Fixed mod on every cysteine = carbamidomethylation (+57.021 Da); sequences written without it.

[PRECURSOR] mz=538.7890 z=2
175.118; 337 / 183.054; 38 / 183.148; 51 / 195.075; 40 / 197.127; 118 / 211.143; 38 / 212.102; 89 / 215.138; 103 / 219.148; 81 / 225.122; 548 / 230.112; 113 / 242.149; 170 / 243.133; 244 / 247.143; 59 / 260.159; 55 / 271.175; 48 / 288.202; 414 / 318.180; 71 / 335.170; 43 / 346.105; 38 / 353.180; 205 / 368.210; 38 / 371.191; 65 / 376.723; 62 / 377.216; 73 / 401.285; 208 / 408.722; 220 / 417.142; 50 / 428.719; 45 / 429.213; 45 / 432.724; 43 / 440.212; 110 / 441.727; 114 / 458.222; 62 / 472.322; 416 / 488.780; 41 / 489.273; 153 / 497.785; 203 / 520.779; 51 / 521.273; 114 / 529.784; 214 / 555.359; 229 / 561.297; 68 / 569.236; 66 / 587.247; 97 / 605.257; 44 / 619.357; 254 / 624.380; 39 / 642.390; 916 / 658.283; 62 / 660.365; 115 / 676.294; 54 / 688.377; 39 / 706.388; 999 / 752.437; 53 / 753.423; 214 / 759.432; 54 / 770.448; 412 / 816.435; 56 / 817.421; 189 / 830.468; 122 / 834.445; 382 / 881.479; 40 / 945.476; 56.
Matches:
* (+27.99)-LTQSM(+15.99)AIIR (prob. 0.75)
* LT(+27.99)QSM(+15.99)AIIR (prob. 0.15)
Localization is not certain.
Protein: Glutathione S-transferase class-mu 26 kDa isozyme (P08515)
Ions assigned for the first candidate: 706.388 = y6, 642.390 = y6-CH4SO, 225.122 = b2-H2O, 472.322 = y4, 288.202 = y2, 770.448 = y7-CH4SO, 834.445 = y7, 175.118 = y1, 619.357 = y5, 243.133 = b2, 555.359 = y5-CH4SO, 408.722 = y7-H2O^2+, 529.784 = prec-H2O^2+, 401.285 = y3, 353.180 = b3-H2O, 817.421 = y7-NH3, 230.112 = int. TQ, 440.212 = b4-H2O, 215.138 = a2, 587.247 = b5-H2O, 212.102 = int. TQ-H2O, 371.191 = b3, 658.283 = b6-H2O, 458.222 = b4, 816.435 = y7-H2O, 676.294 = b6, 271.175 = y2-NH3, 605.257 = b5, 688.377 = y6-H2O

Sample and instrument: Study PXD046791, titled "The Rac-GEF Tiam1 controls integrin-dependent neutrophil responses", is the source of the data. Sample: Mus musculus. Recorded for this sample: material: neutrophils; treatment: fMLP; bait GST-Rac1-G15A; extract: GST-Rac1-G15A pull-down, high-pH reversed-phase fractions. Enzyme used for proteolysis: trypsin. Instrument used: Orbitrap Fusion Lumos. Fragmentation used: HCD.